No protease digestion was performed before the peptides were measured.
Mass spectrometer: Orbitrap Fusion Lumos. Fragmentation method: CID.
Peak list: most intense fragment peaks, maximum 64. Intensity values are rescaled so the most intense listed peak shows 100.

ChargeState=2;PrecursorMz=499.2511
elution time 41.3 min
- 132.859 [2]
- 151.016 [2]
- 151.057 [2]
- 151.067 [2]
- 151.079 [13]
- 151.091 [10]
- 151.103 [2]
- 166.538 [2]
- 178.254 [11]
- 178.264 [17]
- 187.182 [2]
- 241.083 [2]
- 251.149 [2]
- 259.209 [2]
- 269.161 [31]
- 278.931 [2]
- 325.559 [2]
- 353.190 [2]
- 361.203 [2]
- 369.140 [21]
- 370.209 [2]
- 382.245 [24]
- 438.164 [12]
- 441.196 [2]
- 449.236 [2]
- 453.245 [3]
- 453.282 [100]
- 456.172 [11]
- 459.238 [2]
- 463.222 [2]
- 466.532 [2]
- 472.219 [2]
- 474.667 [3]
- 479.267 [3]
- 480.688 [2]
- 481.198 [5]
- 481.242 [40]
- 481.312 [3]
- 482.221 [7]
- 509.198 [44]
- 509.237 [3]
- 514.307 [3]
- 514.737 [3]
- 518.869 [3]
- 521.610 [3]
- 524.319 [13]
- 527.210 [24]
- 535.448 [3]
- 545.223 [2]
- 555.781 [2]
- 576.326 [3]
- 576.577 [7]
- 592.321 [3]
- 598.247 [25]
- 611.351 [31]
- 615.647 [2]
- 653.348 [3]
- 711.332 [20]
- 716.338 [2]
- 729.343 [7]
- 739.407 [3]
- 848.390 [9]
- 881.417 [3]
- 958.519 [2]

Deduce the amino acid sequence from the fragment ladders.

In neutral form, the 2+ precursor at m/z 499.2511 has a mass of 996.488 Da.

Starting from water plus a proton (19.018), the y series reads from the C-terminus:
y2 269.161: +250.143 = maybe H + L/I; order not shown
y3 382.245: +113.084 = L/I
y4 453.282: +71.037 = A
y5 524.319: +71.037 = A
y6 611.351: +87.032 = S
y7 739.407: +128.056 = Q
How far from the last y ion to MH+? 258.09 = maybe E + E

b ladder, read from the N-terminal end, beginning with a proton (1.007):
b(n) 545.223: +544.216 = a gap (residues unknown)
b(n) 729.343: +184.120 = maybe A + L/I; order not shown
Remainder from the last b ion to MH+ minus water: 250.14 = maybe H + L/I; order not shown

These singly charged ions give only part of the sequence: <258.09>QSAAL<250.143>. Leu and Ile weigh the same, so both are written L.

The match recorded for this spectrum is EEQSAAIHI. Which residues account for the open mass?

258.09 Da is EE, whose residues add up to 258.085.
250.143 Da is HI, whose residues add up to 250.143.
Calculated mass 996.488 Da; observed 996.488 Da.

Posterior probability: 99%
Peak annotations: {"269.161": "y2", "382.245": "y3", "453.282": "y4", "524.319": "y5", "611.351": "y6", "739.407": "y7", "370.209": "y7++", "545.223": "b5", "729.343": "b7", "251.149": "y2-H2O", "361.203": "y7-H2O++", "241.083": "b2-H2O", "369.140": "b3-H2O", "456.172": "b4-H2O", "527.210": "b5-H2O", "598.247": "b6-H2O", "711.332": "b7-H2O", "848.390": "b8-H2O"}